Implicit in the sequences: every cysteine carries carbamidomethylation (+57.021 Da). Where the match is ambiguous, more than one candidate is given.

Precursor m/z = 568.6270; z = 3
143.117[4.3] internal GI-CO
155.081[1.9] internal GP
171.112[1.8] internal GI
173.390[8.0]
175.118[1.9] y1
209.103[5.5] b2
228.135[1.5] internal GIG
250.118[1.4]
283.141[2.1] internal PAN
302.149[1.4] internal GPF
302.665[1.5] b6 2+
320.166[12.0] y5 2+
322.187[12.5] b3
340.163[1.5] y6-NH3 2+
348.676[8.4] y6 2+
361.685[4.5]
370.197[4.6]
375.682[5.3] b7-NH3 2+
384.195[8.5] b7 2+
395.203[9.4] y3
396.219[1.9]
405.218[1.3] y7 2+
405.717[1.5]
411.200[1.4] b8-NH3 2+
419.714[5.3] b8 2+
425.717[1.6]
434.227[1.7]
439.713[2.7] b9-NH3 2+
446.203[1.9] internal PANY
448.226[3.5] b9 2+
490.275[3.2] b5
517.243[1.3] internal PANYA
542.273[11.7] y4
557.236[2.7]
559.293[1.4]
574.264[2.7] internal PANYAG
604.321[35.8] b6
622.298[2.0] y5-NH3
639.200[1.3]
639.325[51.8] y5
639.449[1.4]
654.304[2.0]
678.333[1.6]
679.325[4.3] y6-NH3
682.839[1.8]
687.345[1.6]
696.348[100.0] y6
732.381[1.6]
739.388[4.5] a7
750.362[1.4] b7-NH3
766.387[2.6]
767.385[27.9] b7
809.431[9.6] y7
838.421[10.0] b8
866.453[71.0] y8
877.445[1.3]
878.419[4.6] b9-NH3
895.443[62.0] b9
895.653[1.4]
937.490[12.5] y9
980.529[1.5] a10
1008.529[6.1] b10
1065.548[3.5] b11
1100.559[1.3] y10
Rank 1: AHLPANYAGIGPFGYR (0.99)
Chemical formula: C80H114N22O20
Monoisotopic mass: 1702.8580 Da
Intensity explained: 92%
Cleavages seen: 12 of 15
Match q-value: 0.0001
Protein: Bacterial membrane protein YfhO (FEAC_03120, A0A0D8FXK0)
Protein positions: 256-271
Protein's organism: Ferrimicrobium acidiphilum
Measured neutral mass: 1702.859 Da

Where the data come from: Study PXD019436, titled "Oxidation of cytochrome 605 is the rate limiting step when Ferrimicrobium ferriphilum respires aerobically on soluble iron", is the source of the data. The sample was taken from Ferrimicrobium acidiphilum DSM 19497. Digestion protease: trypsin. The peptide ions were fragmented by HCD; the mass spectrometer was Orbitrap Fusion.